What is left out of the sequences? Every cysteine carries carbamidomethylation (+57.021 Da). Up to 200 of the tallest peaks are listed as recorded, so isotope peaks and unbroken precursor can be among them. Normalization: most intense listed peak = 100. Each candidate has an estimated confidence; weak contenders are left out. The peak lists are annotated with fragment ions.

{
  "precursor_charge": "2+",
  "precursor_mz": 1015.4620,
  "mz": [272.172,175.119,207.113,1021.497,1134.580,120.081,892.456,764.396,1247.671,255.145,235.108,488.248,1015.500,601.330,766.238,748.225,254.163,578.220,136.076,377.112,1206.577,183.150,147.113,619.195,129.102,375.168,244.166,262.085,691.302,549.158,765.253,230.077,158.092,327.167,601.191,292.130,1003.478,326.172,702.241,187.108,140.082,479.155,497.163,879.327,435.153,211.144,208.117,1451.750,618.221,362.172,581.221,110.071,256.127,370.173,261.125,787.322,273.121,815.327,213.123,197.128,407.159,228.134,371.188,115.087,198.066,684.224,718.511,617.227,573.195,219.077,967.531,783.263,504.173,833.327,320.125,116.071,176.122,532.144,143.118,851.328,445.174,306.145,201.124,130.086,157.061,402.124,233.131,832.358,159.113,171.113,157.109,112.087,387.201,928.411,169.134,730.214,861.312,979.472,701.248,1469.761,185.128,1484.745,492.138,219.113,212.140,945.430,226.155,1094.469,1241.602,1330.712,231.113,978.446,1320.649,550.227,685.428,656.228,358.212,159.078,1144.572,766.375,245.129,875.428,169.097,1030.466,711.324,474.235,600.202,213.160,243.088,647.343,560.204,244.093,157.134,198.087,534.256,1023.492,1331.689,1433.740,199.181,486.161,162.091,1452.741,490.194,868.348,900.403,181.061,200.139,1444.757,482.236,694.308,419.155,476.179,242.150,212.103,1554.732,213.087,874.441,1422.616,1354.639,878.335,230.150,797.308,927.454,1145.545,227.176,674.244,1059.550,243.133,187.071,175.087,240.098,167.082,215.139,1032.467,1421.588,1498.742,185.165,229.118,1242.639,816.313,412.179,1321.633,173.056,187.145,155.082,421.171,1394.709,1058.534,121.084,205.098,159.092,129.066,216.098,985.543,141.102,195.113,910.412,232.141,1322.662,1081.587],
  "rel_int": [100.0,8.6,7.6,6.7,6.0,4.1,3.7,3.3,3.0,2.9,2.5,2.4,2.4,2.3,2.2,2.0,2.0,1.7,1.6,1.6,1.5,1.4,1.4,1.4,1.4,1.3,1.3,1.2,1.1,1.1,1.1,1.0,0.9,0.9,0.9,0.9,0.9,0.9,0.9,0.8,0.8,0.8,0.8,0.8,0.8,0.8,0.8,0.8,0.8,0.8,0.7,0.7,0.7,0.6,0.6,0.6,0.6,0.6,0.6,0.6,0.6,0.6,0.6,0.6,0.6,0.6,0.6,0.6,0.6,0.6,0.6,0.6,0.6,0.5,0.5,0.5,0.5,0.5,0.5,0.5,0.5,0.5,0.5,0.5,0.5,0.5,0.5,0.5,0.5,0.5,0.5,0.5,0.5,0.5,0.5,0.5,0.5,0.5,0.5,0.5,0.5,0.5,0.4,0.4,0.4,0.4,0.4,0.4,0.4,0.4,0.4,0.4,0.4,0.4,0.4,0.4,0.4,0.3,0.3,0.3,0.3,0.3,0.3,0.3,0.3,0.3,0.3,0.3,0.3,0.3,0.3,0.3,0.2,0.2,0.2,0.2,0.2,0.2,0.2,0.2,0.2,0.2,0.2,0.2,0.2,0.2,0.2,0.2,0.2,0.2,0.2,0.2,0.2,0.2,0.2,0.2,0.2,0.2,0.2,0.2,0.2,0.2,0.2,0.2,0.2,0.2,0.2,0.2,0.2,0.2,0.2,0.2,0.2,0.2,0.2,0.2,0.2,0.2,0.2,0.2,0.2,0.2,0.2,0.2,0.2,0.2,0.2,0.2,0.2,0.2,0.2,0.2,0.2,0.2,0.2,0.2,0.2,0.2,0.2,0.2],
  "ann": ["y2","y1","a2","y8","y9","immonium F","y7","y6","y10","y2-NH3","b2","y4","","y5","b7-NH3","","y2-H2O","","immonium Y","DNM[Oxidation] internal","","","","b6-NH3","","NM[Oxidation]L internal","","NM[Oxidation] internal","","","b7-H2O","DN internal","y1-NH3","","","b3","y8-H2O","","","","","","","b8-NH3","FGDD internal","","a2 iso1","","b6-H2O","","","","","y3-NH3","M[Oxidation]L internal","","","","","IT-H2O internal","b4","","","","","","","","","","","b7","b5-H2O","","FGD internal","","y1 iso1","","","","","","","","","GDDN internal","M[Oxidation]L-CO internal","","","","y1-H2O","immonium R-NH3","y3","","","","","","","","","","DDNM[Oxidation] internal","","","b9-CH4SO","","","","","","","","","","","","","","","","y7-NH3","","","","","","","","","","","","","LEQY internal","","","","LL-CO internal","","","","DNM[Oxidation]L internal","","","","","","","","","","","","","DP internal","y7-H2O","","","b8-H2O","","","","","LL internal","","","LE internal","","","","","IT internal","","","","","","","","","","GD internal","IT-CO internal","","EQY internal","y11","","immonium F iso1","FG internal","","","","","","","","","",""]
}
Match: SFGDDNM[Oxidation]LLEQYITDPR
Estimated confidence: 99%
Not ruled out: none found
PTMs: oxidation on M7
Molecular formula: C87H132N22O32S
Mass error: -0.2 ppm
Matched intensity: 74%
Order not shown by the fragments: S1-F2, D5-N6

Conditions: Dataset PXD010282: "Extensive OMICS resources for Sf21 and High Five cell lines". Organisms in this study: Spodoptera frugiperda and Trichoplusia ni. Recorded for this sample: strain: Sf21; material: cells; extract: tryptic peptides, high pH reversed-phase prefractionated; method: MaxQuant Andromeda peak list, HCD FTMS. Peptides were produced with trypsin as the protease. Note that fragments of known charge are reported as if singly charged.